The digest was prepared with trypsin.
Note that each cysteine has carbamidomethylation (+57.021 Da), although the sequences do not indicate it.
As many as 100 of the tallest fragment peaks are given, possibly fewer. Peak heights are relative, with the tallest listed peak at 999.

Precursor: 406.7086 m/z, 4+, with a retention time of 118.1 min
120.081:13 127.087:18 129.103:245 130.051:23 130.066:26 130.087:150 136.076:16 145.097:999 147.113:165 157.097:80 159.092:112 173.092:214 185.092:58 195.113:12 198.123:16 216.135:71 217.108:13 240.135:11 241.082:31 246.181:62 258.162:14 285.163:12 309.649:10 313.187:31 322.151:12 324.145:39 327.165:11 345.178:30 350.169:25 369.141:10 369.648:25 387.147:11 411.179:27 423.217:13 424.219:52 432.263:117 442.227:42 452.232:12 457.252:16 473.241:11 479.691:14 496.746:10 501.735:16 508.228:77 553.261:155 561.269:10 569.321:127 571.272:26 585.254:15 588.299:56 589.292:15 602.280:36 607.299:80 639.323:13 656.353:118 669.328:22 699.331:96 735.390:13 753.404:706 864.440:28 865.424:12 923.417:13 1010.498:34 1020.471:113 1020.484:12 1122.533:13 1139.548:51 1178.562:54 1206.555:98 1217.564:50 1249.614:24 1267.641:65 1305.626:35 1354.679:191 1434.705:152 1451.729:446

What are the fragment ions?
- 129.103: y1-H2O
- 130.087: y1-NH3
- 145.097: a2
- 147.113: y1
- 157.097: internal PS-CO
- 159.092: immonium W
- 173.092: b2
- 185.092: internal PS
- 198.123: internal SK-H2O
- 216.135: internal SK
- 246.181: y2
- 285.163: y4²⁺
- 313.187: internal PSK
- 322.151: internal PSH
- 324.145: internal HW
- 327.165: internal SKE-H2O
- 345.178: internal SKE
- 411.179: internal SHW
- 423.217: y10³⁺
- 432.263: y3
- 442.227: internal PSKE
- 452.232: y11³⁺
- 496.746: y8-H2O²⁺
- 508.228: internal PSHW
- 561.269: y9-H2O²⁺
- 569.321: y4
- 571.272: internal PSKEE
- 607.299: internal PSHWV
- 639.323: y5-NH3
- 656.353: y5
- 669.328: y11-NH3²⁺
- 699.331: internal PSKEEQ
- 735.390: y6-H2O
- 753.404: y6
- 864.440: y7-NH3
- 1010.498: y8
- 1122.533: y9-NH3
- 1139.548: y9
- 1267.641: y10
- 1354.679: y11
- 1434.705: y12-NH3
- 1451.729: y12

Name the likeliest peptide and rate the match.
{"TAPSKEEQPSHWVK": "near certain"}

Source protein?
Acetyl-coenzyme A carboxylase carboxyl transferase subunit beta (accD, A0ABD6QZ37, Helicobacter pylori), residues 17 to 30.

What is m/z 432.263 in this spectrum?
m/z 432.263: y3, the last 3 residues (WVK), charge 1+.

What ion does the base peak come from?
The peak at m/z 145.097 is assigned to a2, which represents the first 2 residues (TA), charge 1+, minus CO.

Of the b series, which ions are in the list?
b2.